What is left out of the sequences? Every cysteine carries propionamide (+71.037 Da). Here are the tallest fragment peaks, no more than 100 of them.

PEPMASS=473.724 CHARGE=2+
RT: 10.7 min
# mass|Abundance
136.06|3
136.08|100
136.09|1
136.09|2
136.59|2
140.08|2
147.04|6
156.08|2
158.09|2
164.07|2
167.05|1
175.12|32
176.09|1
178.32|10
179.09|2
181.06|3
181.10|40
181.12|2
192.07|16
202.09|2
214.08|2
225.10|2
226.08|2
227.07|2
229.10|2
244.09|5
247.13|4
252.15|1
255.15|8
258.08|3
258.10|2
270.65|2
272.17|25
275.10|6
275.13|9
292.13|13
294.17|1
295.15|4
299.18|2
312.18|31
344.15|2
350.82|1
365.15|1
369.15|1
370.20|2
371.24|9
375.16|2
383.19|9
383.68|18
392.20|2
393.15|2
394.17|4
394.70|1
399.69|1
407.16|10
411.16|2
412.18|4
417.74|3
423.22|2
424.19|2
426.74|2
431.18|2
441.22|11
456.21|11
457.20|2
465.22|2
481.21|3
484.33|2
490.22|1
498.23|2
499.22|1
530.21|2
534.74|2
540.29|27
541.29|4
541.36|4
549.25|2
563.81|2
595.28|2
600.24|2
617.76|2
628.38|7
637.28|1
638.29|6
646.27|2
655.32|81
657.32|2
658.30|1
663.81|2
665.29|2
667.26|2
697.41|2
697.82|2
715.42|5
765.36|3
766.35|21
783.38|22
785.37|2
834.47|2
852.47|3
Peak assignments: 136.08 = immonium Y, 158.09 = y1-NH3, 175.12 = y1, 244.09 = int. QD, 270.65 = y4++, 275.10 = b2-NH3, 292.13 = b2, 294.17 = y2-H2O, 295.15 = y2-NH3, 312.18 = y2, 344.15 = int. DVE, 383.19 = y6-H2O++, 383.68 = y6-NH3++, 392.20 = y6++, 407.16 = b3, 423.22 = y3-H2O, 424.19 = y3-NH3, 441.22 = y3, 465.22 = precursor-NH3++, 481.21 = int. DVEH, 540.29 = y4, 638.29 = y5-NH3, 655.32 = y5, 765.36 = y6-H2O, 766.35 = y6-NH3, 783.38 = y6
Interpretation: YQDVEHR
Assignment confidence: 0.99
Matched intensity: 61%
Backbone bonds with an ion: 6 of 6
Cleavage: one end was not made by the enzyme
Order not fixed by the main ion series: none

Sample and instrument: Experimental condition: organism: Arabidopsis thaliana; material: recombinant DMC1 protein purified from Escherichia coli; treatment: in vitro ubiquitination assay. The proteins underwent trypsin digestion. The instrument used was Orbitrap Fusion Lumos.